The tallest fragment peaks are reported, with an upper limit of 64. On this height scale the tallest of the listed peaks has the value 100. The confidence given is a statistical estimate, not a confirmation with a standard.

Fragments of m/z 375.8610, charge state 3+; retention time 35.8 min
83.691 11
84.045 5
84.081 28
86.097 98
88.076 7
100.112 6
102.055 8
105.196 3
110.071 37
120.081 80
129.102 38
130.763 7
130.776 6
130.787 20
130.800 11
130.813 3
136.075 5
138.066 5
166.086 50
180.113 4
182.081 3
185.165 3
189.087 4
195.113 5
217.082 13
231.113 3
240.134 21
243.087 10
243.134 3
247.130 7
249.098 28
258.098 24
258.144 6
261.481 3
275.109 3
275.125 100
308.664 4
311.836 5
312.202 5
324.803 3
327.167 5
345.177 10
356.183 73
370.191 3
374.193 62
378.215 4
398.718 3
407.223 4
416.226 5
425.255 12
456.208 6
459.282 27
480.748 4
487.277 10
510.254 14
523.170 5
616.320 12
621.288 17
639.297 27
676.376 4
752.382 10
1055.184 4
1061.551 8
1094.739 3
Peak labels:
- 84.045: Imm-E-H2O
- 84.081: Imm-K-NH3
- 86.097: Imm-L/I
- 102.055: Imm-E
- 110.071: Imm-H
- 120.081: Imm-F
- 138.066: b2^2
- 166.086: y1
- 189.087: int(SE-CO)
- 217.082: int(SE)
- 240.134: int(EK-H2O)
- 243.134: int(LE)
- 247.130: a2
- 258.144: int(EK)
- 275.125: b2
- 308.664: b5^2
- 327.167: int(EKS-H2O)
- 345.177: int(EKS)
- 356.183: b3-H2O
- 374.193: b3
- 407.223: b7-H2O^2
- 416.226: b7^2
- 459.282: a4
- 480.748: b8^2
- 487.277: b4
- 510.254: y4
- 616.320: b5
- 621.288: y5-H2O
- 639.297: y5
- 752.382: y6
Sequence: HHVLEKSEF, 99%
Elemental formula: C51H76N14O15
Calculated monoisotopic mass: 1124.5615 Da
Precursor mass error: -0.3 ppm
Explained intensity: 74%
Bond coverage: 6 of 8
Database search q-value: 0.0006
Neutral mass: 1124.561 Da
Stretches of unproven order: K6-S7

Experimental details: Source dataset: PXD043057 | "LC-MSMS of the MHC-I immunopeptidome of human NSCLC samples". The sample originates from Homo sapiens. Sample details: material: lung tumor tissue; clinical group: non-small cell lung carcinoma; extract: MHC class I immunoprecipitation (W6/32), eluted peptides. A protease was not used on the sample before the peptides were measured. What were the spectra measured on? orbitrap.